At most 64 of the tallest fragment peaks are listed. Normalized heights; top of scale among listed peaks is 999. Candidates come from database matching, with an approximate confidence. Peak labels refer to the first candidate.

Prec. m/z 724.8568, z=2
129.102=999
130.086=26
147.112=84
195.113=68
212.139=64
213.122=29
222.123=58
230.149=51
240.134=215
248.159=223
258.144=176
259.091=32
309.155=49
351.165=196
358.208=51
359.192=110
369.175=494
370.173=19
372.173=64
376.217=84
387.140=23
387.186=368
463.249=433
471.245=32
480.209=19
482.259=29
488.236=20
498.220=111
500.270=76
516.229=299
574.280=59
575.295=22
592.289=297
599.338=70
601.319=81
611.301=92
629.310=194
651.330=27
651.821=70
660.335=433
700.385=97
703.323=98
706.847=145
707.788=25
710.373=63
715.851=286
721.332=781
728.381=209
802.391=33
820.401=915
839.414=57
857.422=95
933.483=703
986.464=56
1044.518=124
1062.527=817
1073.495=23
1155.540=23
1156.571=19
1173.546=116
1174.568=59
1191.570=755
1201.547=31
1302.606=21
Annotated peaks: y1 +K (147.112); y2 +T (248.159); y3 +Q (376.217); y4 +S (463.249); y5 +E (592.289); y6 +E (721.332); y7 +V (820.401); y8 +L (933.483); y9 +E (1062.527); y10 +E (1191.570); y11^2 +K (660.335); b2 +[Acetyl]-SK (258.144); b3 +E (387.186); b4 +E (516.229); b5 +L (629.310); b6 +V (728.381); b7 +E (857.422); b8 +E (986.464); b9 +S (1073.495); b10 +Q (1201.547); b11 +T (1302.606); y1-18 (129.102); y1-17 (130.086); y3-18 (358.208); y5-18 (574.280); y6-18 (703.323); y7-18 (802.391); y9-18 (1044.518); y11-18^2 (651.330); y11-17^2 (651.821); b2-18 (240.134); b3-18 (369.175); b4-18 (498.220); b5-18 (611.301); b6-18 (710.373); b7-18 (839.414); a2 (230.149); a3 (359.192); a4 (488.236); a5 (601.319); a6 (700.385); precursor-18^2 (715.851); int(EE) (259.091); int(EEL) (372.173); int(EELV) (471.245); int(KEEL) (500.270)
Best match: [Acetyl]-SKEELVEESQTK (confidence 99%)
Error: -3.6 ppm
Cleavages seen: 11 of 11
Protein: Pseudouridine-5'-phosphatase (PUDP, Q08623)
Protein positions: 70-81
Protein's organism: Homo sapiens
Neutral mass: 1447.699 Da

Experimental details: Organism: Homo sapiens. MS/MS fragmentation: HCD.